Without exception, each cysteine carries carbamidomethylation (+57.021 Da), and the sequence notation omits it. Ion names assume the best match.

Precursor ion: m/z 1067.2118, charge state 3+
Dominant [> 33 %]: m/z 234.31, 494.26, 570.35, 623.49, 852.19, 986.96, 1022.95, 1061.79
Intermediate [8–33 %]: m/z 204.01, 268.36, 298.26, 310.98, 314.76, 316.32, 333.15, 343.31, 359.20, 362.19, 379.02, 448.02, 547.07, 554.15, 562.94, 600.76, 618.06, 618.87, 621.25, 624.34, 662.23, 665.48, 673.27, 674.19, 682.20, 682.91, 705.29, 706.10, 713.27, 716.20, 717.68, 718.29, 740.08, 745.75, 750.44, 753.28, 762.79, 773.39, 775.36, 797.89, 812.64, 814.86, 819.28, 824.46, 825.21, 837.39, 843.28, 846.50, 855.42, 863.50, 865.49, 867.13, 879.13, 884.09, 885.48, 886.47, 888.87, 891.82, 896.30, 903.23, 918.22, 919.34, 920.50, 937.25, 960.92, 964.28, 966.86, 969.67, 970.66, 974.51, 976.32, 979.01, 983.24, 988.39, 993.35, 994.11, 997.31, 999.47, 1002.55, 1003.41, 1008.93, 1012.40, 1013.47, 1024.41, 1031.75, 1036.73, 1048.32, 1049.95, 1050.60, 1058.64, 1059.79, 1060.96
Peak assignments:
y2: 234.31
y3: 333.15
y6: 662.23
y7: 775.36
y9: 1002.55
y10^2: 570.35
y17^2: 983.24
y25^3: 986.96
b4: 494.26
b5: 623.49
b7: 865.49
b5+i: 624.34
y9+i: 1003.41
Likeliest peptide: KLHDEEIQELQAQIQEQHVQIDVDVSK (0.99)
Calculated monoisotopic mass: 3198.6157 Da | Precursor mass error: -0.7 ppm | Share of listed intensity explained: 21% | Backbone bonds with an ion: 11 of 26 | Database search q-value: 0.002 | Protein match: Vimentin (Vim, P20152) | Organism: Mus musculus | Order taken from the database: K1-L2, H3-D4, E6-I7, Q8-L10, Q11-Q17, V19-Q20, D22-D24, S26-K27

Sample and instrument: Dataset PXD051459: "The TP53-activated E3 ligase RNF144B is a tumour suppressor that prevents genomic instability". The analysed material came from Mus musculus. Experimental condition: material: oncogene-expressing (E1A, HRas G12V) mouse embryonic fibroblasts; genotype: Rnf144b knockdown (shRNA); medium: DMEM with 10% FBS. The sample was digested using trypsin. Tandem mass spectra were obtained on Orbitrap Eclipse by means of HCD fragmentation. Fragments were measured at unit resolution, so match them within 0.5 m/z.